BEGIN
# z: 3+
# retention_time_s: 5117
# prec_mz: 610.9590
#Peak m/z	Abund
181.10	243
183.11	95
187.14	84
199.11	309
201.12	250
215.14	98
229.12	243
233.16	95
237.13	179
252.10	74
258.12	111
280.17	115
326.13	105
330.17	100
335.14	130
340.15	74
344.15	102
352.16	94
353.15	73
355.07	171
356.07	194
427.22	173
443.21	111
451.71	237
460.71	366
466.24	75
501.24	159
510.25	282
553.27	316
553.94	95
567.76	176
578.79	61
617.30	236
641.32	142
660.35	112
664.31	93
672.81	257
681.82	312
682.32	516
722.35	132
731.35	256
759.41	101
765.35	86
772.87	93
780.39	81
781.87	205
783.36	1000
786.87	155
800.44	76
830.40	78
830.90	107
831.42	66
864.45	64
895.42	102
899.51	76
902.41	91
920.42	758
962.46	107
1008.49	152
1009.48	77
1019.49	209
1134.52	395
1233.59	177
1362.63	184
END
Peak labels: 181.10 [internal-PT-H2O]; 183.11 [internal-TV-H2O]; 199.11 [internal-PT]; 201.12 [internal-TV]; 229.12 [internal-VE]; 237.13 [internal-VH]; 252.10 [b3-NH3]; 326.13 [internal-EVD-H2O]; 330.17 [internal-TVE]; 344.15 [internal-EVD]; 352.16 [b4-H2O]; 353.15 [b4-NH3]; 427.22 [internal-PTVE]; 443.21 [internal-VEVD]; 451.71 [y8-H2O 2+]; 460.71 [y8 2+]; 466.24 [y4]; 501.24 [y9-H2O 2+]; 510.25 [y9 2+]; 553.27 [y5]; 553.94 [y15 3+]; 567.76 [y10 2+]; 617.30 [y11 2+]; 641.32 [internal-PTVEVD]; 664.31 [y6-H2O]; 672.81 [y12-H2O 2+]; 681.82 [y12 2+]; 682.32 [y6]; 722.35 [y13-H2O 2+]; 731.35 [y13 2+]; 765.35 [y7-H2O]; 772.87 [y14-H2O 2+]; 781.87 [y14 2+]; 783.36 [y7]; 830.40 [y15 2+]; 830.90 [y15 2+ iso1]; 902.41 [y8-H2O]; 920.42 [y8]; 1019.49 [y9]; 1134.52 [y10]; 1233.59 [y11]; 1362.63 [y12]
Peptide call: GNPTVEVDVHTESSFGR [secure]
Mass error: +0.4 ppm; Cleavages seen: 12 of 16; Organism: Chlorobaculum tepidum; Neutral mass: 1829.855 Da

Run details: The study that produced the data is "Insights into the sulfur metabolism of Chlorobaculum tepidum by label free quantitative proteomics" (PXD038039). The sample comes from Chlorobaculum tepidum TLS. Recorded for this sample: material: whole cell lysate; time: 20 hours post incubation. The sample was digested using trypsin. Fragment ions were generated by HCD.